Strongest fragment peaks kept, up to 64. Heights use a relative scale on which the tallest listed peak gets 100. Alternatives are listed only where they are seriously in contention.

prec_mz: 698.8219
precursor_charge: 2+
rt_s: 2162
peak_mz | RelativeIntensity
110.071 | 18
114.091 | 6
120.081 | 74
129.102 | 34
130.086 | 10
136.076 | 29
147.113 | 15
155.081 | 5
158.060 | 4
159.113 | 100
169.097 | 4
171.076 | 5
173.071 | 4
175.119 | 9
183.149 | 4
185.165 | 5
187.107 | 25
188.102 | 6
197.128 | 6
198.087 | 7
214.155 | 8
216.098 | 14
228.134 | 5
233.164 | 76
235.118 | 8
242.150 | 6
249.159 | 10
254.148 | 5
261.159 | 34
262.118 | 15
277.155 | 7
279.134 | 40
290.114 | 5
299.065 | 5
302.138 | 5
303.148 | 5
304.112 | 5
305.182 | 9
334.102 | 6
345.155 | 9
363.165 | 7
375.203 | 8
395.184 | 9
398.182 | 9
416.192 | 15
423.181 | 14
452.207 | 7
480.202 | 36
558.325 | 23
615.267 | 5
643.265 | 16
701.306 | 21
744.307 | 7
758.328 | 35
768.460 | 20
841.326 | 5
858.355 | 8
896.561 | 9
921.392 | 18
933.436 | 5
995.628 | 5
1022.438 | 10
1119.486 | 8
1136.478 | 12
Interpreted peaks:
279.13,y(2) +PY
416.19,y(3) +H
701.31,y(6) +PGM
758.33,y(7) +G
921.39,y(8) +Y
1022.44,y(9) +T
1136.48,y(10) +N
261.16,b(2) +IF
375.20,b(3) +N
398.18,y(3)-H2O
233.16,a(2)
155.08,int GP
188.10,int NT-CO
198.09,int NT-H2O
216.10,int NT
235.12,int HP
262.12,int FN
345.16,int FNT-H2O
363.17,int FNT
423.18,int PGMH
110.07,H immonium
120.08,F immonium
136.08,Y immonium
Putative peptide: IFNTYGPGMHPY (confidence 99%)
PTMs: none
Molecular formula: C66H89N15O17S
Error: +0.8 ppm
Matched intensity: 51%
Peptide ends: one end was not made by the enzyme

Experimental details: Material from Prorocentrum donghaiense was analysed. Conditions of this sample: material: cells (field phytoplankton); setting: coastal sea, dinoflagellate bloom area; extract: tryptic peptides, high-pH reversed-phase fraction. enzyme=trypsin. Instrument: Q Exactive HF; fragmentation: HCD.